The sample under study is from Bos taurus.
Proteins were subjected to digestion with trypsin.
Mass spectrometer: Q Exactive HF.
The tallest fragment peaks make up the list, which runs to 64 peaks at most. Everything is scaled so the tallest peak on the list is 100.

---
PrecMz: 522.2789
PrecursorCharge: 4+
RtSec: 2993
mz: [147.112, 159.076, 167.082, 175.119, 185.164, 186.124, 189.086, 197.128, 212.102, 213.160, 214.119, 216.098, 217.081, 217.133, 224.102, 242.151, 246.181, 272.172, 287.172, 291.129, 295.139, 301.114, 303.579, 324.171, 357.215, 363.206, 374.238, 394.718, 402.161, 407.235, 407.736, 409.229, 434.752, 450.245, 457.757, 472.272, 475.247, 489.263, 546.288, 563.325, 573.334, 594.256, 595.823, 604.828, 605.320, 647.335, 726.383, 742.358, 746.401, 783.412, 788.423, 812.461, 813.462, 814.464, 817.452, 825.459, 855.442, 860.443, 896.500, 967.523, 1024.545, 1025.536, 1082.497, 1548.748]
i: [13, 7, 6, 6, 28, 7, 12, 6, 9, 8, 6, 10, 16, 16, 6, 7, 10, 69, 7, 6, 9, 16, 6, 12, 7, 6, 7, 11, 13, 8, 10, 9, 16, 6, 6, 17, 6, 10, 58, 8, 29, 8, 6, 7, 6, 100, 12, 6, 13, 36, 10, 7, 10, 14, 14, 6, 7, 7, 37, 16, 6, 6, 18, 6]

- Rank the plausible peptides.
  * AGIAHLYGIAGTTNVTGDQVK - 99%

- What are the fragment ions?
  147.112 y1; 159.076 internal-GT; 186.124 internal-NV-CO; 214.119 internal-NV; 216.098 internal-TN; 242.151 b3; 246.181 y2; 301.114 internal-GDQ; 324.171 y6²⁺; 357.215 y3-NH3; 374.238 y3; 402.161 internal-TGDQ; 450.245 b5; 489.263 y4; 546.288 y5; 563.325 b6; 604.828 b13-H2O²⁺; 647.335 y6; 726.383 b7; 746.401 y7; 783.412 b8; 860.443 y8; 896.500 b9; 967.523 b10; 1024.545 b11

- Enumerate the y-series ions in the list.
  y1, y2, y3, y4, y5, y6, y7 and y8.

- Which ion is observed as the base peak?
  Peak at m/z 647.335, assigned y6: the last 6 residues (TGDQVK), charge 1+.